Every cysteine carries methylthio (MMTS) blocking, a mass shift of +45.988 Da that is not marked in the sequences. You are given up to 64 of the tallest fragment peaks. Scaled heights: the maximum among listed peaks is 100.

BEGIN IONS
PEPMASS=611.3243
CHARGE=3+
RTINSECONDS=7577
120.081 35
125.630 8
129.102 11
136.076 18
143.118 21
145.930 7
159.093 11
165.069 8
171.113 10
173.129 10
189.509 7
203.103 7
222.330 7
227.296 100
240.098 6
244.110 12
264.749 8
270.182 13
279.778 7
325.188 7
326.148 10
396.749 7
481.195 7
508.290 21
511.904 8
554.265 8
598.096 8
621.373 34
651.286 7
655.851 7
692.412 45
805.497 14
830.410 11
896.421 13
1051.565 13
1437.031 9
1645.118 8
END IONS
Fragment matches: 508.29 y4; 621.37 y5 +L; 692.41 y6 +A; 805.50 y7 +I; 1051.57 y9 +DM; 244.11 b2 +WG; 896.42 b8; 651.29 b6-NH3; 326.15 internal-PNN; 120.08 imm. F; 159.09 imm. W
Proposed peptides:
#1 WGVPNNIDMIALSFVR	high
Explained intensity: 40%
Backbone bonds with an ion: 7 of 15
Precursor neutral mass: 1830.951 Da
Order not fixed by the main ion series: W1-G2, V3-I7, S13-R16

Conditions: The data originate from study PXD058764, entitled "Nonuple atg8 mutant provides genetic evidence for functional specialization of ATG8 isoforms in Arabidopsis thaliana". In terms of species, the sample is from Arabidopsis thaliana. Proteins were cut into peptides with trypsin. Acquisition details: instrument Orbitrap Exploris 480, fragmentation HCD.